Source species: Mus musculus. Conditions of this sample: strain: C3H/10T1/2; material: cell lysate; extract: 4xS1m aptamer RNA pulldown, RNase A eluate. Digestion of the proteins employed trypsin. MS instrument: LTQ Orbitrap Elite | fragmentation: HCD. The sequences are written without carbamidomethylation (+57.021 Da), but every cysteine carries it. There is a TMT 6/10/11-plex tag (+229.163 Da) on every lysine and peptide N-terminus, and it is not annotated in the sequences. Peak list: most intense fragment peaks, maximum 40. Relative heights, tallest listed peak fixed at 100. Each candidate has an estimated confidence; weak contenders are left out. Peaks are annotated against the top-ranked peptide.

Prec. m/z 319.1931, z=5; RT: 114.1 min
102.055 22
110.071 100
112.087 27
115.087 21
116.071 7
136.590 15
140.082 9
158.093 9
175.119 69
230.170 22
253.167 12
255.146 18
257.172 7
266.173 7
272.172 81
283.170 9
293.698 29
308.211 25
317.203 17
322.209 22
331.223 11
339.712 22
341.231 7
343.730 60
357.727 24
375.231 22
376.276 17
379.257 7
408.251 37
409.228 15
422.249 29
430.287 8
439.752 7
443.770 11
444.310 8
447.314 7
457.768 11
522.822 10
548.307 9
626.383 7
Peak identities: 110.071 imm H, 272.172 y(2), 175.119 y(1), 293.698 b(3)^2+, 422.249 b(6)^2+, 112.087 imm R-NH3, 357.727 b(5)^2+, 339.712 y(5)^2+, 102.055 imm E, 375.231 y(6)^2+, 230.170 intact tag, 322.209 b(4)^2+, 255.146 y(2)-NH3, 317.203 b(1), 136.590 y(2)^2+, 409.228 y(3), 457.768 b(7)^2+, 283.170 y(4)^2+, 548.307 y(4)-NH3, 158.093 y(1)-NH3, 430.287 b(2), 439.752 y(7)^2+, 341.231 int ALR, 626.383 b(4)-NH3
Best candidate: SLRGAEALRHPR
Match confidence: 0.99
Mods: only the fixed ones
Calculated monoisotopic mass: 1590.9269 Da
Mass error: +1.4 ppm
Explained intensity: 70%
Species: Mus musculus
Order not fixed by the main ion series: none